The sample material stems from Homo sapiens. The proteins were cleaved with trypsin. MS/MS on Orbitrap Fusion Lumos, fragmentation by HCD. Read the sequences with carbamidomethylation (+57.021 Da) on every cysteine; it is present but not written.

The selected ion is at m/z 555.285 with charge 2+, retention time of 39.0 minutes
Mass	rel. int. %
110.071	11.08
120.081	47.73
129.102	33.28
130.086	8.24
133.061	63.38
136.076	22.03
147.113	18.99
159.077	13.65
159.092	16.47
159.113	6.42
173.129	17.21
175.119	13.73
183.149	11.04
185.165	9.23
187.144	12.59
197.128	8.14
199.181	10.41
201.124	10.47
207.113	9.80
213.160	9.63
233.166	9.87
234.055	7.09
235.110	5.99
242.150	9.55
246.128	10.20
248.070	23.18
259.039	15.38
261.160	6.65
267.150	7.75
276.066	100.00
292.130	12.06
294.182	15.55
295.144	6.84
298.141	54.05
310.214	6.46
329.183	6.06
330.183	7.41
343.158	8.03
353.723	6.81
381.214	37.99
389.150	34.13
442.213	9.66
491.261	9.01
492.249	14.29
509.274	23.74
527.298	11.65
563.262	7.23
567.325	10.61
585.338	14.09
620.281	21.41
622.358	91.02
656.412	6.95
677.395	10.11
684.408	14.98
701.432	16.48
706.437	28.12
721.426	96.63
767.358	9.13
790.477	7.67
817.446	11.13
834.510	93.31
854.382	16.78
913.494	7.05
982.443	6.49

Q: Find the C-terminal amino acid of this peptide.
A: Lysine (K).

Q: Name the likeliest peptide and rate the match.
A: DCLVLQSFK
Estimated probability: 0.99

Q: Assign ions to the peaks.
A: imm. F 120.081; y1-H2O 129.102; y1-NH3 130.086; y1 147.113; int(LV-CO) 185.165; int(SF-CO) 207.113; int(LV) 213.160; int(SF) 235.110; int(LQ) 242.150; a2 248.070; b2 276.066; y2 294.182; int(LQS) 329.183; y3 381.214; b3 389.150; y4-H2O 491.261; y4-NH3 492.249; y4 509.274; y5 622.358; y6 721.426; y7 834.510

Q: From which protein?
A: Phosphatidylinositol 4-phosphate 5-kinase type-1 alpha (PIP5K1A, Q99755), residues 311 to 319; the same sequence is also encoded elsewhere (other genes: 1).

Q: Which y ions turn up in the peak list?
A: y1, y2, y3, y4, y5, y6 and y7.